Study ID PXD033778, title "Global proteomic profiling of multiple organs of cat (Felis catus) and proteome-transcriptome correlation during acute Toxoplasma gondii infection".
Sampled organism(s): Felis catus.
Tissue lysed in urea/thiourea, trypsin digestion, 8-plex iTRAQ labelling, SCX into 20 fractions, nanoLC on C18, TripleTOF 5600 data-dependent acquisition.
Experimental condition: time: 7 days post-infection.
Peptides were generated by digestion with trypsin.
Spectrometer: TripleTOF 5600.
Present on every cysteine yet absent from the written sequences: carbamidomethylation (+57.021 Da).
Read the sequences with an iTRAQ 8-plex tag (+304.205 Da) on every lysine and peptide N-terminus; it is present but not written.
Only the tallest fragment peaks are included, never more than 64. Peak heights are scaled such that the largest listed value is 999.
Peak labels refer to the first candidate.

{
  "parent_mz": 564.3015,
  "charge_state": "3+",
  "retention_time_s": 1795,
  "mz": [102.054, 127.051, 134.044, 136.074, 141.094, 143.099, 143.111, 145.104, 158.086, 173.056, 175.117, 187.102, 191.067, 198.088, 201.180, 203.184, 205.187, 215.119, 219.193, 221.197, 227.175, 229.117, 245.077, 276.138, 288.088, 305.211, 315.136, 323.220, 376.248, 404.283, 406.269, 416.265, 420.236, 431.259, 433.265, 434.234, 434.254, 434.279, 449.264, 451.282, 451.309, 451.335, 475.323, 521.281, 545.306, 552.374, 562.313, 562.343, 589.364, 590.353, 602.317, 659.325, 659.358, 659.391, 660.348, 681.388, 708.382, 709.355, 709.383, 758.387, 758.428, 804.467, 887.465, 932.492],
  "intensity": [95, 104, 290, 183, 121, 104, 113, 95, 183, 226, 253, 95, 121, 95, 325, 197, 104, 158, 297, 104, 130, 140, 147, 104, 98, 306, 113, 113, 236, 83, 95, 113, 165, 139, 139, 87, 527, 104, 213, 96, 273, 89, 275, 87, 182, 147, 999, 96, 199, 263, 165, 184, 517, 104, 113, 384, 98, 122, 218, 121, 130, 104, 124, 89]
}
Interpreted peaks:
562.313,b(2)
659.358,b(8)^2
305.211,cleaved tag
175.117,y(1)
545.306,b(6)^2
602.317,y(5)
433.265,b(1)
758.428,y(6)
887.465,y(7)
102.054,imm. E
Proposed sequence: QEELERDLAQR
P(correct): 0.98
Runners-up: none
Modifications: only the fixed ones
Calculated monoisotopic mass: 1689.8953 Da
Taxon: Felis catus
Observed mass: 1689.883 Da